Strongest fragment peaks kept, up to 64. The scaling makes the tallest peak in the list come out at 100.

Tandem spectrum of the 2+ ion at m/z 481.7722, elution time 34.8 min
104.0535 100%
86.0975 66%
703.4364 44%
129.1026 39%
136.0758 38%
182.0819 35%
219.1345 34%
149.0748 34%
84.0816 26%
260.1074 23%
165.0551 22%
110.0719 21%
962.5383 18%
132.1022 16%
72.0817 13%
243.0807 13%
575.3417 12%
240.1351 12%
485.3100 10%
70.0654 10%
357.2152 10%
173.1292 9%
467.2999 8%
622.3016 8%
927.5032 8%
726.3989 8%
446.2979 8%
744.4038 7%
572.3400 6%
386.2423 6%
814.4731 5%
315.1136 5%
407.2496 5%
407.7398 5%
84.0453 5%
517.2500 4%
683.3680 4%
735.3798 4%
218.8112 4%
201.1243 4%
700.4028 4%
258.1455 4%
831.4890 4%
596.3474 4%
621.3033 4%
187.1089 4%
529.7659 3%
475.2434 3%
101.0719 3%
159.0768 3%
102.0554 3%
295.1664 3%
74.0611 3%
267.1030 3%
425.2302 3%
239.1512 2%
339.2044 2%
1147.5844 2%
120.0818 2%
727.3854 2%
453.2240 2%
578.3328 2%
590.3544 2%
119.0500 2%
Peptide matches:
- MQKEKVSL: very strong, 99%
Modifications: none
Mass error: +3.3 ppm
Explained intensity: 61%
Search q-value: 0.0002
Protein match: EF-hand calcium-binding domain-containing protein 4A (CRACR2B, Q8N4Y2)
Residues: 327-334
Observed mass: 961.530 Da
Order not fixed by the main ion series: K5-V6
Explained peaks:
104.0535 100% [Imm-M]
86.0975 66% [Imm-L/I]
703.4364 44% [y6]
129.1026 39% [?]
136.0758 38% [?]
182.0819 35% [?]
219.1345 34% [y2]
149.0748 34% [?]
84.0816 26% [Imm-K-NH3]
260.1074 23% [b2]
165.0551 22% [?]
110.0719 21% [?]
962.5383 18% [p]
132.1022 16% [y1]
72.0817 13% [Imm-V]
243.0807 13% [b2-NH3]
575.3417 12% [y5]
240.1351 12% [int KE-H2O]
485.3100 10% [int KEKV]
70.0654 10% [?]
357.2152 10% [int EKV]
173.1292 9% [?]
467.2999 8% [?]
622.3016 8% [?]
927.5032 8% [?]
726.3989 8% [b6-H2O]
446.2979 8% [y4]
744.4038 7% [b6]
572.3400 6% [?]
386.2423 6% [int KEK]
814.4731 5% [y7-NH3]
315.1136 5% [?]
407.2496 5% [y7-H2O++]
407.7398 5% [y7-NH3++]
84.0453 5% [Imm-E-H2O]
517.2500 4% [b4]
683.3680 4% [?]
735.3798 4% [?]
218.8112 4% [?]
201.1243 4% [y2-H2O]
700.4028 4% [?]
258.1455 4% [int KE]
831.4890 4% [y7]
596.3474 4% [?]
621.3033 4% [?]
187.1089 4% [int VS]
529.7659 3% [?]
475.2434 3% [?]
101.0719 3% [Imm-Q]
159.0768 3% [?]
102.0554 3% [Imm-E]
295.1664 3% [?]
74.0611 3% [?]
267.1030 3% [?]
425.2302 3% [?]
239.1512 2% [?]
339.2044 2% [int EKV-H2O]
1147.5844 2% [?]
120.0818 2% [?]
727.3854 2% [b6-NH3]
453.2240 2% [?]
578.3328 2% [?]
590.3544 2% [?]
119.0500 2% [?]

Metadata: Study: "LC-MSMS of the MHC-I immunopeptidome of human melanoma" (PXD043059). The analysed material came from Homo sapiens. These are peptides measured without any protease digest. Instrument used: orbitrap.